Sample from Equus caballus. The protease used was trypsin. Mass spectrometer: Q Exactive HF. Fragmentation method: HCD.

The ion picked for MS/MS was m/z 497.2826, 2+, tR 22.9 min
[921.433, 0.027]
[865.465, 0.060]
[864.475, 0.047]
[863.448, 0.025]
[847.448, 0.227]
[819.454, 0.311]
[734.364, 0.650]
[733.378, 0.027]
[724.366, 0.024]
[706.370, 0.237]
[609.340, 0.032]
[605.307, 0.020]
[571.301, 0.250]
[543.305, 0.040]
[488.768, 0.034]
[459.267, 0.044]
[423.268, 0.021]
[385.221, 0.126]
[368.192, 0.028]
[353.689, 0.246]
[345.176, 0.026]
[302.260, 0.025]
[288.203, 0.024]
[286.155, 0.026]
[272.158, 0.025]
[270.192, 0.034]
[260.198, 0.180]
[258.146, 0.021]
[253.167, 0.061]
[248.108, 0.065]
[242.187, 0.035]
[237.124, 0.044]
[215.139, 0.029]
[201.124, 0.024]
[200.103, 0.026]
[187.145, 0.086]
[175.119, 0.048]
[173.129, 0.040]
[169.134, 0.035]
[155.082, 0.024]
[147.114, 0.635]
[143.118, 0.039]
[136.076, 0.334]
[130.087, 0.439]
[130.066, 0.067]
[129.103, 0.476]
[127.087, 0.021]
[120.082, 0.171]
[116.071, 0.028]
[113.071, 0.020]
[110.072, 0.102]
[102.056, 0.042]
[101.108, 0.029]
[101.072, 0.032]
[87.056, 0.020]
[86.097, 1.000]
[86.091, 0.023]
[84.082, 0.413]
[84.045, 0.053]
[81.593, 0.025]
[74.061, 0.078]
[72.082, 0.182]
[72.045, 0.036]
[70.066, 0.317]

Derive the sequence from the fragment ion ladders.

Charge 2+ and m/z 497.2826 put the neutral mass of the precursor at 992.551 Da.

y series, read from the C-terminus, beginning at water plus a proton (19.018):
y1 147.114: +128.096 = K
y2 260.198: +113.084 = L/I
y3 423.268: +163.070 = Y
y4 609.340: +186.072 = W
y5 724.366: +115.026 = D
Last y ion to whole peptide (MH+): 269.19 = possibly L/I + R

b-ion ladder, read starting at the N-terminus, from a single proton (1.007):
b2 270.192: +269.185 = possibly L/I + R
b3 385.221: +115.029 = D
b4 571.301: +186.080 = W
b5 734.364: +163.063 = Y
b6 847.448: +113.084 = L/I
The gap from the last b ion to the whole peptide (MH+, less water) is 128.10, which corresponds to K

Reading, N- to C-terminus: [269.185 Da]DWYLK (unresolved stretches are given as masses). L is written for L/I.

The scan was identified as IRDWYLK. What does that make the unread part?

IR weighs 269.185, for the gap of 269.185.
Peptide mass: 992.544 Da (calculated).

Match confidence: high, 99%
Fragment matches:
- Imm-K-NH3, 84.082
- Imm-L/I, 86.097
- Imm-K, 101.108
- y1-H2O, 129.103
- y1-NH3, 130.087
- Imm-Y, 136.076
- y1, 147.114
- y2-H2O, 242.187
- b2-NH3, 253.167
- y2, 260.198
- b2, 270.192
- b4++, 286.155
- b3-NH3, 368.192
- b3, 385.221
- y3, 423.268
- prec-NH3++, 488.768
- a4, 543.305
- b4, 571.301
- y4, 609.340
- a5, 706.370
- y5, 724.366
- b5, 734.364
- a6, 819.454
- b6, 847.448
- y6-NH3, 863.448